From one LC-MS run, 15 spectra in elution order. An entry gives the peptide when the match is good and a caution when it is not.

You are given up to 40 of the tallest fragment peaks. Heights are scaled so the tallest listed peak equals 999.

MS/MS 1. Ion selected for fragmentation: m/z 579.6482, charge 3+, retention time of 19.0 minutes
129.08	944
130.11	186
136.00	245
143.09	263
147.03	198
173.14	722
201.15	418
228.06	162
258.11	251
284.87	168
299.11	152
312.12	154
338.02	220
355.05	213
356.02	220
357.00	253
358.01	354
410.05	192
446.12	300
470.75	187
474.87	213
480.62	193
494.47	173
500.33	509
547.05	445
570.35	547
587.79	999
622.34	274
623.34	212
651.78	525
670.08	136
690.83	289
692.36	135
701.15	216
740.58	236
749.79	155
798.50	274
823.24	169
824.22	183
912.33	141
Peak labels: y1 147.03; y11^2+ 622.34; y12^2+ 690.83; y13^2+ 740.58; b2 143.09; b3 258.11; b6^2+ 312.12; y1-H2O 129.08
Possible peptides:
* AADVHEVREVLGEKGK, 90%

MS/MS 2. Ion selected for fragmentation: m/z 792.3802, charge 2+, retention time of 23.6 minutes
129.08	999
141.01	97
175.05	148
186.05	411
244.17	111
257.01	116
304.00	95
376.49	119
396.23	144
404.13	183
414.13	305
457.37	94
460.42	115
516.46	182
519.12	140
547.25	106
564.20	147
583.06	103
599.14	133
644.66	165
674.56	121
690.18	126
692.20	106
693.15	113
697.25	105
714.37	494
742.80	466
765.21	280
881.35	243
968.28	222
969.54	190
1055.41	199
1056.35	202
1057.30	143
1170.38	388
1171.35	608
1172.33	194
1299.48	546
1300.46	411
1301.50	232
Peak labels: y1 175.05; y2 304.00; y4 564.20; y5 693.15; y7 881.35; y8 968.28; y9 1055.41; y10 1170.38; y11 1299.48; y12^2+ 714.37; y13^2+ 742.80; b4 414.13; y4-NH3 547.25; y9-H2O^2+ 519.12; b4-H2O 396.23; b6-NH3 599.14; a2 129.08; a3 257.01; y11 isotope 1300.46
Possible peptides:
* VGKEDSSSTEFLER, 99%

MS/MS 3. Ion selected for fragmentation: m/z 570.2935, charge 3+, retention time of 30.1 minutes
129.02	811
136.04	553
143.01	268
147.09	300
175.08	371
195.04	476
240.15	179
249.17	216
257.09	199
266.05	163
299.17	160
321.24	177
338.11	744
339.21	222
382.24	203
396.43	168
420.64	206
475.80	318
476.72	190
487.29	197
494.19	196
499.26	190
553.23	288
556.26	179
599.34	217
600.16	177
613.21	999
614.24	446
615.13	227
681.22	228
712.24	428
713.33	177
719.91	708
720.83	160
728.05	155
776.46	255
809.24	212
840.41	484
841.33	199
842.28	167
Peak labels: y1 175.08; y2 338.11; y5 681.22; y6 809.24; b2 195.04; b3 266.05; imm. Y 136.04
Possible peptides:
* GHAYSVTALKEVDYR, 99%

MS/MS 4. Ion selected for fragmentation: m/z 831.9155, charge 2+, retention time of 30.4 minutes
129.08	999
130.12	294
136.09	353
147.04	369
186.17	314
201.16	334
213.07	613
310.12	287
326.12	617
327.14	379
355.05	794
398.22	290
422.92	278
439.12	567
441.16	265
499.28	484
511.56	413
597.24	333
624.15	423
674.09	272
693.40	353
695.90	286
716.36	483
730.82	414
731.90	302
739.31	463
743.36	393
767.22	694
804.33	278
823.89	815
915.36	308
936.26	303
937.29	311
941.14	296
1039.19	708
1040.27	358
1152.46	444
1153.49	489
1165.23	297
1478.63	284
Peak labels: y1 147.04; y2 310.12; y3 439.12; y8 1039.19; y9 1152.46; y12^2+ 739.31; b2 186.17; b4 398.22; b6 624.15; y1-H2O 129.08; imm. Y 136.09; y8 isotope 1040.27
Possible peptides:
* GKPDIIVQEDEEYK, 99%

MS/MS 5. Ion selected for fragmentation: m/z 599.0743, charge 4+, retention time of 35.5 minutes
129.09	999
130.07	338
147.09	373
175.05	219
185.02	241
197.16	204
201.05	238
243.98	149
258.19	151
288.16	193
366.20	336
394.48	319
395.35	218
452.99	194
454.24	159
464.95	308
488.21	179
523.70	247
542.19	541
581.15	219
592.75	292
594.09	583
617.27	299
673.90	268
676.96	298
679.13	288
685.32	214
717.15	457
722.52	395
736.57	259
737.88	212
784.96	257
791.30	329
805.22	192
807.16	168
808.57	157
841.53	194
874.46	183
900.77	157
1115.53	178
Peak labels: y1 175.05; y2 288.16; y4 488.21; y5 617.27; y7 874.46; y9 1115.53; y11^2+ 679.13; y12^2+ 736.57; y15^2+ 900.77; y17^3+ 676.96; y18^3+ 722.52; b3 366.20; b5 594.09; a2 201.05; y11^3+ or b8-H2O^2+ 452.99; b4 or b12^3+ 464.95
Possible peptides:
* VEHVEVTKDQILQEKEAELR, 99%

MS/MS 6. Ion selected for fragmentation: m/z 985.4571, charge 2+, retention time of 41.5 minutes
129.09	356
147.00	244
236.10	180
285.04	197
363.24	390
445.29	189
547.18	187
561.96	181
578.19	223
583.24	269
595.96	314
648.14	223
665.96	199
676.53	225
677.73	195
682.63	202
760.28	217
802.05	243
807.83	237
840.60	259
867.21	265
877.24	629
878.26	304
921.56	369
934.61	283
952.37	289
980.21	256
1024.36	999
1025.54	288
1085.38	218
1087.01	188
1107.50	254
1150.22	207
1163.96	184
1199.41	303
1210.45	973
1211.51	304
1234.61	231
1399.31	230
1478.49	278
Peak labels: y1 147.00; y3 363.24; y6 578.19; y9 877.24; y10 1024.36; y12 1210.45; b8 760.28; y1-H2O 129.09; b4-H2O 285.04; y9 isotope 878.26; y10 isotope 1025.54; y12 isotope 1211.51
Possible peptides:
* GTSGSEQLSVFGQNSGASEK, 90%

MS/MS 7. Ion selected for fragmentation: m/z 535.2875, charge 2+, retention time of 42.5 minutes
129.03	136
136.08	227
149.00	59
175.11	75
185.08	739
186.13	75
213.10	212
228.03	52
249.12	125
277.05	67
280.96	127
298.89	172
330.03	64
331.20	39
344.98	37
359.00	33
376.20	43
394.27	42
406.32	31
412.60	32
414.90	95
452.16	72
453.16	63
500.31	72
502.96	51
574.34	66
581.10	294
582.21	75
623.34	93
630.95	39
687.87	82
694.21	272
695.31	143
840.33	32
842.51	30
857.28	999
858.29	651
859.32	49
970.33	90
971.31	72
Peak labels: y1 175.11; y3 452.16; y4 581.10; y5 694.21; y6 857.28; y7 970.33; b2 213.10; b3 376.20; y6-NH3 840.33; a2 185.08; imm. Y 136.08; y4 isotope 582.21; y5 isotope 695.31; y6 isotope 858.29
Possible peptides:
* VLYLENYR, 50%
* VIYLENYR, 50%

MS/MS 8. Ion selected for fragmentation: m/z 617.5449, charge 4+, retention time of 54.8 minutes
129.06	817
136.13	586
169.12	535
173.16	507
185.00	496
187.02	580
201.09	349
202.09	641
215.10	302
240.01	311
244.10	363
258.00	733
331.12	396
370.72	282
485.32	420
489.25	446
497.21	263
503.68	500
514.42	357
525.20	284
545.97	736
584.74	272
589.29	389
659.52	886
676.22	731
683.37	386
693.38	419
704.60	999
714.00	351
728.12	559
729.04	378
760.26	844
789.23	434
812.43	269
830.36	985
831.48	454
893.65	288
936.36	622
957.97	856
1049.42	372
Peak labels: y9^2+ 497.21; y15^2+ 893.65; y16^2+ 957.97; y18^3+ 704.60; b3 258.00; y1-H2O 129.06; b8-NH3 812.43; a6 525.20
Possible peptides:
* AADVPVEFEEHHLSEVQNMASK, 60%
* another sequence or form, 40%

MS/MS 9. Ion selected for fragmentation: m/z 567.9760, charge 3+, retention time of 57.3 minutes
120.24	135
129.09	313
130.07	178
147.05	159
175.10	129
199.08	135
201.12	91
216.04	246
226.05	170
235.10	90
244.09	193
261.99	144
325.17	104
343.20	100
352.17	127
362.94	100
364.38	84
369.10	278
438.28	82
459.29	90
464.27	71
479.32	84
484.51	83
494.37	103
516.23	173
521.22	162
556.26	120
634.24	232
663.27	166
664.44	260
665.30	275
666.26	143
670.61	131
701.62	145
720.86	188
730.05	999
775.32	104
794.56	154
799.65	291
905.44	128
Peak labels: y1 147.05; y2 261.99; y4 464.27; y5 521.22; y6 634.24; y9 905.44; y14^2+ 701.62; y15^2+ 730.05; y16^2+ 794.56; b2 244.09; b14^2+ 670.61; y1-H2O 129.09; b2-H2O 226.05; a2 216.04; b15^2+ or y15-H2O^2+ 720.86
Possible peptides:
* NEGAGRVIGTLLGTTDK, 99%

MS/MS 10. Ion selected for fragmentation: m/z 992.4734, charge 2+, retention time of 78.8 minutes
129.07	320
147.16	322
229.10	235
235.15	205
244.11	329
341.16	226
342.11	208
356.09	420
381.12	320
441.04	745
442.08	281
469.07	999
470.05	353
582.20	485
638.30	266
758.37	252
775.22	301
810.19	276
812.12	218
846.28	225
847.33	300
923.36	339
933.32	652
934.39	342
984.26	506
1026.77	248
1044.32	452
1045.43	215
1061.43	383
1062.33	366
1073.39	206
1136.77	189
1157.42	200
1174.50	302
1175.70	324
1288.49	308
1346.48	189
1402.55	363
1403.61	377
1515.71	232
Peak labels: y1 147.16; y3 381.12; y5 638.30; y6 775.22; y7 846.28; y8 933.32; y9 1061.43; y10 1174.50; y11 1288.49; y12 1402.55; y13 1515.71; y13^2+ 758.37; b3 356.09; b4 469.07; b5 582.20; b7 810.19; b8 923.36; b12 1346.48; y1-H2O 129.07; y10-NH3 1157.42; b4 isotope 470.05; y8 isotope 934.39; y12 isotope 1403.61
Possible peptides:
* (pyro)-QEDLLNNIQSAHQEFSK, 99%

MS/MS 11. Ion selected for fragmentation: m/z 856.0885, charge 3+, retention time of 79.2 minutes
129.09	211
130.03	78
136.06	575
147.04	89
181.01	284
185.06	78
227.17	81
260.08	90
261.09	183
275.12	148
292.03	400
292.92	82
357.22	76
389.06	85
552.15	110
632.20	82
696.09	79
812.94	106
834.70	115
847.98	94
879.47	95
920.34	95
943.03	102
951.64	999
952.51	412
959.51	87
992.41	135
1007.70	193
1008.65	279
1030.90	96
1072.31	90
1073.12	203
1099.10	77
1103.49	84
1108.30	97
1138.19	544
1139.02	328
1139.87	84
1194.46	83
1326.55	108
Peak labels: y1 147.04; y2 260.08; y3^2+ 181.01; y7 879.47; y8 992.41; y10^2+ 632.20; y16^2+ 951.64; y18^2+ 1072.31; y19^2+ 1138.19; b2 292.03; b4 552.15; b18^2+ 1103.49; y1-H2O 129.09; imm. Y 136.06
Possible peptides:
* YQMEIPENIADRNLPEEYTLK, 99%

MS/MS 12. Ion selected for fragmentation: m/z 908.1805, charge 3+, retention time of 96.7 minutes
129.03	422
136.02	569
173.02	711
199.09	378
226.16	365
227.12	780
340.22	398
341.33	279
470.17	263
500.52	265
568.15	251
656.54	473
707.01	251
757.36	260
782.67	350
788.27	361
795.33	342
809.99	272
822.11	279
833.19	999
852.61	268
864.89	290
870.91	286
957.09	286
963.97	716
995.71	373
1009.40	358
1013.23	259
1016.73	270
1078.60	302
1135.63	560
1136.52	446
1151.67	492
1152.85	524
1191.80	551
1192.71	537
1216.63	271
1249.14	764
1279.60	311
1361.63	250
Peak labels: y3^2+ 173.02; y12^2+ 656.54; y14^2+ 782.67; y17^2+ 963.97; y20^2+ 1135.63; y20^3+ 757.36; y21^3+ 795.33; y22^2+ 1249.14; b2 227.12; b3 340.22; b5 568.15; a2 199.09; y22^3+ or b14-H2O^2+ 833.19; b15^2+ or y23^3+ 870.91
Possible peptides:
* LIILDEVHLLHDDRGPVLESLVAR, 90%

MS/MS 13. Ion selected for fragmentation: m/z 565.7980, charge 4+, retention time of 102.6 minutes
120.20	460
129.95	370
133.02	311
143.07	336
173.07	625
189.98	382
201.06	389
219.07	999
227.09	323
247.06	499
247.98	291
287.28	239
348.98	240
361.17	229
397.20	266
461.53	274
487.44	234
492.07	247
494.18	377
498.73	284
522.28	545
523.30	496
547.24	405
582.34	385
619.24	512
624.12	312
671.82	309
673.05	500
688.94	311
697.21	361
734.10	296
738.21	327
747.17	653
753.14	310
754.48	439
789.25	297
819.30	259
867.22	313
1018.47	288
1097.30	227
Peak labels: y5 624.12; y6 753.14; y11^2+ 671.82; b5 522.28; b6 619.24; b8 819.30; b14^2+ 754.48
Possible peptides:
* THLGIPEAVFVEDVEAFMKK, 90%

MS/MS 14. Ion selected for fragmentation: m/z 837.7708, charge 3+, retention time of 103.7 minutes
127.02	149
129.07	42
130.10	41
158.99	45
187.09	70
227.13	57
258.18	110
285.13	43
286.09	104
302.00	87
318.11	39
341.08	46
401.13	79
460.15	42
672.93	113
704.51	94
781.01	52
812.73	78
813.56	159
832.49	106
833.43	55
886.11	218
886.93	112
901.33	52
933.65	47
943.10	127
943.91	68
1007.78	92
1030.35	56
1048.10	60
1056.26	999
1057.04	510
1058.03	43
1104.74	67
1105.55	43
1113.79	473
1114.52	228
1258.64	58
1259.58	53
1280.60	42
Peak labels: y6 704.51; y7 832.49; y11^2+ 672.93; y13^2+ 781.01; y15^2+ 886.11; y16^2+ 943.10; y17^2+ 1007.78; y18^2+ 1056.26; y19^2+ 1113.79; b2 286.09; b3 401.13; y19-H2O^2+ 1104.74; a2 258.18; imm. W 158.99; y7 isotope 833.43
Possible peptides:
* VWDPENPLTDRQIDQFLVVAR, 90%

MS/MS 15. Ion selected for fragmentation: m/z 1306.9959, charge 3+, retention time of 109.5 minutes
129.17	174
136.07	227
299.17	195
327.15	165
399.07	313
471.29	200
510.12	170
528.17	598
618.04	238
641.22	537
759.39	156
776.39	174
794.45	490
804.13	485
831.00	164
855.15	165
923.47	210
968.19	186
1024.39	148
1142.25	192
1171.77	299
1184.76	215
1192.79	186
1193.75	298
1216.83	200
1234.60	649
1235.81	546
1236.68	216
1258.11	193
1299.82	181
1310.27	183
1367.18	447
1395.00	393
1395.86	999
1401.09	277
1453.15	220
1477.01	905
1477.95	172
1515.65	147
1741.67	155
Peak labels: y4 471.29; y7 794.45; y8 923.47; y9 1024.39; y11 1234.60; y11^2+ 618.04; y24^2+ 1367.18; y25^2+ 1395.00; y26^2+ 1477.01; b2 327.15; y7-H2O 776.39; a2 299.17; imm. Y 136.07
Possible peptides:
* YYPTAEEIYGPEVETIVQEEDTQPLTEPIIKPVK, 90%

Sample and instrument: The sample comes from Xenopus laevis. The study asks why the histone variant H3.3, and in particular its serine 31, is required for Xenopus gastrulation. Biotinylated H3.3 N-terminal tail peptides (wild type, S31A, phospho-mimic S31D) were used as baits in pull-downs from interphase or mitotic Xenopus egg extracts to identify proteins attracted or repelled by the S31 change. Streptavidin beads carrying biotinylated H3.3 tail peptides incubated with interphase or mitotic egg extracts, washed, on-bead trypsin/LysC digestion, C18 StageTip desalting; RSLCnano nanoLC coupled to an Orbitrap Fusion Tribrid; Sequest HF search (Proteome Discoverer). The sample: material: egg extract; extract: biotinylated H3.3 N-terminal tail peptide pull-down, streptavidin beads. Digested with trypsin. Fragmentation = HCD. The fragment scans are low resolution (about ±0.5 m/z).